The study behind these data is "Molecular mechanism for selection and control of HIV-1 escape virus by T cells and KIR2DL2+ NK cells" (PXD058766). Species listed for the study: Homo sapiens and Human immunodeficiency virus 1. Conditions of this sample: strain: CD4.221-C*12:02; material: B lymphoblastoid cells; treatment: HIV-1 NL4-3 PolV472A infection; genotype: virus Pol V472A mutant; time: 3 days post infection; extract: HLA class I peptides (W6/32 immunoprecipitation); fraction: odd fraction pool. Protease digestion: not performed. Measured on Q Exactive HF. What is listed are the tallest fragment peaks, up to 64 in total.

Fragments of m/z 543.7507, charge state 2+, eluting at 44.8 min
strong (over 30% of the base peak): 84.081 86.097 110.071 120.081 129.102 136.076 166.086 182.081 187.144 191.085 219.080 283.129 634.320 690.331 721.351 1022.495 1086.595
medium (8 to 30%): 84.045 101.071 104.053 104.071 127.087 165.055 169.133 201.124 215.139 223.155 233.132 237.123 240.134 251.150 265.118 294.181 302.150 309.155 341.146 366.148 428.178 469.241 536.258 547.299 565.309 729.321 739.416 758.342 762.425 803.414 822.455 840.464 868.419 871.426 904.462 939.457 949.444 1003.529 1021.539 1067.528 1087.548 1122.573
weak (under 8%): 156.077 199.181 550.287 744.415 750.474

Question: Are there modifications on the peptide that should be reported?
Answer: Yes, specifically oxidation on M1.

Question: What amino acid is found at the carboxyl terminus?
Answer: Residue: phenylalanine (F).

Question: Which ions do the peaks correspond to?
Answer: 84.08 [K-NH3 immonium], 191.09 [a2], 120.08 [F immonium], 219.08 [b2], 634.32 [y5], 721.35 [y6], 166.09 [y1], 366.15 [b3], 868.42 [y7], 84.05 [E-H2O immonium], 104.05 [M immonium], 294.18 [y2], 341.15 [internal PNE], 469.24 [internal PNEK], 302.15 [b3-CH4SO], 939.46 [y8], 428.18 [internal SPNE], 729.32 [b7-CH4SO]

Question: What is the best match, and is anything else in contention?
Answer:
1. M(+15.99)AFSPNEKF, 99%

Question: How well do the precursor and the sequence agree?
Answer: The expected m/z is 543.7499, making the error +1.5 ppm.

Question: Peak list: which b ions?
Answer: b2 and b3.

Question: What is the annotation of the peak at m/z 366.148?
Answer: m/z: 366.148 | Ion: b3 | Description: the first 3 residues (MAF), charge 1+

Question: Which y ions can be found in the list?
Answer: y1, y2, y5, y6, y7 and y8.